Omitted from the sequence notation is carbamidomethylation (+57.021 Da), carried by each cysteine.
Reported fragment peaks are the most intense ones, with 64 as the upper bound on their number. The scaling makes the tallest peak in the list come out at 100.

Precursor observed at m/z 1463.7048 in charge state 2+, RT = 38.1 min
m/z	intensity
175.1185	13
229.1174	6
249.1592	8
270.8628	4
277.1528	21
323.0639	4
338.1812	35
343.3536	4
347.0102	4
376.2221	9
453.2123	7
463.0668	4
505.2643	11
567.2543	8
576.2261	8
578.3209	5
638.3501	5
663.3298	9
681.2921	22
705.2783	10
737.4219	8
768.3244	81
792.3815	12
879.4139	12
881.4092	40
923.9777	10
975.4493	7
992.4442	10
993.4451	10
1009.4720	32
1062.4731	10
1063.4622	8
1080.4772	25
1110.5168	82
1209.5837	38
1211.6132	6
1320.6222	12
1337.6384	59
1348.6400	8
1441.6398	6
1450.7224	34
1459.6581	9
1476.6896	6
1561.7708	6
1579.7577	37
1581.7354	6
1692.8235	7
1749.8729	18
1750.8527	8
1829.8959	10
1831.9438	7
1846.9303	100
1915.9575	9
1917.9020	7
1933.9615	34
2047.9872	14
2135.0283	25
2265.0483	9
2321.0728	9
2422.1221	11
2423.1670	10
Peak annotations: 175.1185: y(1)+; 338.1812: y(2)+; 453.2123: y(3)+; 567.2543: y(4)+; 681.2921: y(5)+; 768.3244: y(6)+; 881.4092: y(7)+; 1009.4720: y(8)+; 1110.5168: y(9)+; 1209.5837: y(10)+; 1337.6384: y(11)+; 1450.7224: y(12)+; 1579.7577: y(13)+; 1692.8235: y(14)+; 1749.8729: y(15)+; 1846.9303: y(16)+; 923.9777: y(16)++; 1933.9615: y(17)+; 2047.9872: y(18)+; 2135.0283: y(19)+; 2321.0728: y(21)+; 2422.1221: y(22)+; 277.1528: b(2)+; 376.2221: b(3)+; 505.2643: b(4)+; 663.3298: b(6)+; 792.3815: b(7)+; 879.4139: b(8)+; 993.4451: b(9)+; 1080.4772: b(10)+; 1476.6896: b(14)+; 992.4442: y(8)-NH3+; 1320.6222: y(11)-NH3+; 1561.7708: y(13)-H2O+; 1829.8959: y(16)-NH3+; 1915.9575: y(17)-H2O+; 975.4493: b(9)-H2O+; 1062.4731: b(10)-H2O+; 1063.4622: b(10)-NH3+; 1459.6581: b(14)-NH3+; 249.1592: a(2)+; 229.1174: internal VE; 638.3501: internal PGLEIQ
First choice: YLVETGESNSPGLEIQVTQLSNNDYR, probability 0.99
Mods: none | Error: -1.4 ppm | Observed mass: 2925.395 Da | Stretches of unproven order: Y1-L2

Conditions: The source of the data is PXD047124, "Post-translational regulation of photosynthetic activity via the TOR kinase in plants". The sample was prepared from Nicotiana benthamiana. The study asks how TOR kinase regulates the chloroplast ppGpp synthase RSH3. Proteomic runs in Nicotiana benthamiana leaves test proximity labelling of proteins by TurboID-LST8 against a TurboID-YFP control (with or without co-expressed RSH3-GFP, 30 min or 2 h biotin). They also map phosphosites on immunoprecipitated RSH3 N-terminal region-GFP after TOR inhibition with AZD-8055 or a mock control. Sample conditions: material: leaf; treatment: biotin labelling; time: 30 min; extract: streptavidin enrichment of biotinylated proteins. Enzyme used for proteolysis: trypsin. Instrument: Q Exactive, HCD.